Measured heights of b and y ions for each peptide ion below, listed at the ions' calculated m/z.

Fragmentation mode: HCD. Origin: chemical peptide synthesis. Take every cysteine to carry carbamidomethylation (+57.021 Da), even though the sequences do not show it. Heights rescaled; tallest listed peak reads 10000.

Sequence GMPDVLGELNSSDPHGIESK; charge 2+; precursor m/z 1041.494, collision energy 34
147.113;1110 (y1)
234.145;1075 (y2)
500.217;781 (b5)
533.293;1632 (y5)
767.405;10000 (y7)
947.463;1237 (y18++)
1056.496;1393 (y10)
1170.539;1461 (y11)
1283.623;1906 (y12)
1412.636;1114 (b14)
1412.665;1114 (y13)
1469.687;4092 (y14)
1582.771;1428 (y15)

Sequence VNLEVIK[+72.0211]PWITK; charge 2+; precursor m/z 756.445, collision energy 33
147.113;398 (y1)
214.119;7568 (b2)
248.160;1166 (y2)
327.203;2075 (b3)
361.245;1061 (y3)
422.750;49 (y6++)
456.245;2039 (b4)
479.292;230 (y7++)
528.826;49 (y8++)
547.324;597 (y4)
555.314;588 (b5)
593.348;63 (y9++)
644.377;10000 (y5)
668.398;170 (b6)
844.493;3679 (y6)
868.514;68 (b7)
957.577;3398 (y7)
1056.645;3086 (y8)
1185.688;2439 (y9)
1298.772;1007 (y10)
1412.815;65 (y11)

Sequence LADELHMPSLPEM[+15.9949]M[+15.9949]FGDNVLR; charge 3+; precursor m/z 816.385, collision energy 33
175.119;6045 (y1)
185.128;790 (b2)
288.203;2046 (y2)
300.155;1144 (b3)
387.271;994 (y3)
429.198;482 (b4)
484.237;451 (y8++)
501.314;3655 (y4)
542.282;827 (b5)
557.755;1112 (y9++)
616.341;861 (y5)
670.802;7563 (y11++)
673.363;7969 (y6)
679.341;5386 (b6)
727.344;599 (y12++)
810.381;10000 (b7)
820.431;7993 (y7)
967.467;3169 (y8)
994.466;2905 (b9)
1107.550;5283 (b10)
1114.502;1172 (y9)
1243.545;1174 (y10)
1333.646;1249 (b12)
1340.597;1399 (y11)
1480.681;430 (b13)